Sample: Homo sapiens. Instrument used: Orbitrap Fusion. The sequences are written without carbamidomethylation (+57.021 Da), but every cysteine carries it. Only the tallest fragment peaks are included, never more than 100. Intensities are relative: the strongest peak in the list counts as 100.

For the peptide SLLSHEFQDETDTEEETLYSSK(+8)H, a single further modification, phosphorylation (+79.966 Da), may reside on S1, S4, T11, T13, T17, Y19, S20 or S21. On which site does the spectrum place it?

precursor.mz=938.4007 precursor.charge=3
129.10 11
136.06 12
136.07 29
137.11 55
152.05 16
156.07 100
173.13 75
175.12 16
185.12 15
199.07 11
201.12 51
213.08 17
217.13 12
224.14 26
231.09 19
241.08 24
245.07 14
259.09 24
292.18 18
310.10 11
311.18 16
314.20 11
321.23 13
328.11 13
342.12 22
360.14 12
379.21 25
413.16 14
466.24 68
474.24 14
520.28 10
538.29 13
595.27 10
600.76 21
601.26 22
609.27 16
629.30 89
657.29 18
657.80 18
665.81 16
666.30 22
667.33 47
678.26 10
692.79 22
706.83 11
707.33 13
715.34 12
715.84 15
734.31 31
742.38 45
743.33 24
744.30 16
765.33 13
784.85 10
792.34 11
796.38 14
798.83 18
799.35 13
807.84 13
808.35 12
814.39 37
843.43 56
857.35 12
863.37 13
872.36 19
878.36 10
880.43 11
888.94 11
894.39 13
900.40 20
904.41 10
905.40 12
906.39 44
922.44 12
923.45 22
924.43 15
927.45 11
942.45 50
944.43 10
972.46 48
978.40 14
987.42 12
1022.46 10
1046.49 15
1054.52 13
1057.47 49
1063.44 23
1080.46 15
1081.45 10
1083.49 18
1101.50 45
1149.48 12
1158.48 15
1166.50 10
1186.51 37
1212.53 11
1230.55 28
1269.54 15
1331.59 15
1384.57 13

Agreement with y11++ at 666.30 and y11+ at 1331.59 is found for T11 but not for T13. A fit to y7+ at 843.43, y8+ at 972.46 and y9+ at 1101.50 is obtained with T11 and not with T17. There is a fit between b6+ at 667.33, b8+ at 942.45 and b9+ at 1057.47 and T11, and none between b6+ at 667.33, b8+ at 942.45 and b9+ at 1057.47 and S4. The modification is on T11: SLLSHEFQDET(ph)DTEEETLYSSK(+8)H.

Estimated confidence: probable, 95%
Fragment assignments:
imm Y 136.07
y1+ 156.07
a2+ 173.13
b2+ 201.12
internal TE-H2O 213.08
internal SK(+8) 224.14
internal TE 231.09
internal EE-H2O 241.08
internal DE 245.07
internal EE 259.09
y2+ 292.18
internal SSK(+8) 311.18
b3+ 314.20
internal TEE-H2O 342.12
internal TEE 360.14
y3+ 379.21
y4+ 466.24
internal YSSK(+8) 474.24
b5-H2O+ 520.28
b5+ 538.29
y5+ 629.30
y11-H2O++ 657.29
y11-NH3++ 657.80
y11++ 666.30
b6+ 667.33
b12-H3PO4++ 692.79
y6+ 742.38
b13-H3PO4++ 743.33
y13-H3PO4++ 765.33
b7-H2O+ 796.38
b14-H3PO4++ 807.84
b7+ 814.39
y7+ 843.43
b15-H3PO4++ 872.36
b8-H2O+ 924.43
b8+ 942.45
y8+ 972.46
b17-H3PO4++ 987.42
b9+ 1057.47
y9-H2O+ 1083.49
y9+ 1101.50
b10+ 1186.51
y10-H2O+ 1212.53
y10+ 1230.55
b11-H3PO4+ 1269.54
y11+ 1331.59
b12-H3PO4+ 1384.57